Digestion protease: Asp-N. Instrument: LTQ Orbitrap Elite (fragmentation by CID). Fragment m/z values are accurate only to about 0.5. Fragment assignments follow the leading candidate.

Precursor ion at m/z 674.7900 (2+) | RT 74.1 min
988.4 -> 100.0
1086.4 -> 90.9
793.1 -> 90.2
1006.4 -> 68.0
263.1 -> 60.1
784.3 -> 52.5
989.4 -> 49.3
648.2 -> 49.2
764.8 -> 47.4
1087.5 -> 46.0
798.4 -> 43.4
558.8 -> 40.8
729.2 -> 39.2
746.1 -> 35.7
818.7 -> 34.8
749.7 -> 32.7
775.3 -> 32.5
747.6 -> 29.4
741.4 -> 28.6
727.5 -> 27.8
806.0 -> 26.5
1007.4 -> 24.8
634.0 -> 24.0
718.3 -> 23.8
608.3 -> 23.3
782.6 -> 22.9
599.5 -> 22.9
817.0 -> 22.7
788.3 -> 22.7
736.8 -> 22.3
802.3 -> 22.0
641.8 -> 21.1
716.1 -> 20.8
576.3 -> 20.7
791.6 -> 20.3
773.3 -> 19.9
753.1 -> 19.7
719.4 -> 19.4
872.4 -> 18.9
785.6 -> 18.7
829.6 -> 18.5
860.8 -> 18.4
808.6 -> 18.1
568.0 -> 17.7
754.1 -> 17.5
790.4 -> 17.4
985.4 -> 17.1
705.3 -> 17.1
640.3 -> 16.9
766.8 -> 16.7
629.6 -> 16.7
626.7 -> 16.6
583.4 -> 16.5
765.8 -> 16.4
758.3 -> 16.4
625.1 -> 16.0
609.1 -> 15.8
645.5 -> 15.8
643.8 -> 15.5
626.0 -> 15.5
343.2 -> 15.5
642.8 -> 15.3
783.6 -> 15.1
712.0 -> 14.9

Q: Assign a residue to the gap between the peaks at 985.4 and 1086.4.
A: gap=101.0; residue=threonine (T); residue mass=101.0

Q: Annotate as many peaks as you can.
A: 263.1: y(2) +PM(ox); 608.3: y(5) +DET; 1006.4: y(8) +PWD; 568.0: y(9) 2+ +K; 343.2: b(3) +DVK; 741.4: b(6) +PWD; 985.4: b(8) +DE; 1086.4: b(9) +T; 1007.4: y(8) isotope; 1087.5: b(9) isotope

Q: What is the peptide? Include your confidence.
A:
- DVKPWDDETPM(ox) (prob. 99%)

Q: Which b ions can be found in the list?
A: b3, b6, b8 and b9.

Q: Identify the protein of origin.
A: Elongation factor 1-beta (tef5, O74173), residues 134 to 144.